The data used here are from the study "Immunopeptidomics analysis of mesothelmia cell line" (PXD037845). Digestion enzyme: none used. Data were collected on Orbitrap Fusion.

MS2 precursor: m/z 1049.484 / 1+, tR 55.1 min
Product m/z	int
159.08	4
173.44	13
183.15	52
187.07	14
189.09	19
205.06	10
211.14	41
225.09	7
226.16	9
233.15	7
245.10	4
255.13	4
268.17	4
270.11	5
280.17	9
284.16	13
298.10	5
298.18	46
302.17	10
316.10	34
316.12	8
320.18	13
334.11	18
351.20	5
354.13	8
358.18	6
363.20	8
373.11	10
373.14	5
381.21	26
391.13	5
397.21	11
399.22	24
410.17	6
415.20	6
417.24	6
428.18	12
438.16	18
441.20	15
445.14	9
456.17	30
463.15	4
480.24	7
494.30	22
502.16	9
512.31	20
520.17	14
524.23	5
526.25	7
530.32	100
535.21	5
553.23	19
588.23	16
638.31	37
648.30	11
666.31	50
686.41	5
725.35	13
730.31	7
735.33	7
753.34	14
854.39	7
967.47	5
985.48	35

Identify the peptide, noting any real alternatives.
GEEGM(ox)PLSTI - 99%

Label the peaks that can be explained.
y2 = 233.15, y3 = 320.18, y5 = 530.32, b2 = 187.07, b3 = 316.12, b4 = 373.14, b5 = 520.17, b7 = 730.31, y3-18 = 302.17, y5-18 = 512.31, b5-64 = 456.17, b5-18 = 502.16, b6-64 = 553.23, b7-64 = 666.31, b8-64 = 753.34, b9-64 = 854.39, a2 = 159.08, parent-64 = 985.48, internal PLS-18 = 280.17, internal PLS = 298.18, internal EGM(ox)-18 = 316.10, internal EGM(ox) = 334.11, internal M(ox)PL = 358.18, internal PLST = 399.22, internal GM(ox)PL = 415.20, internal EEGM(ox) = 463.15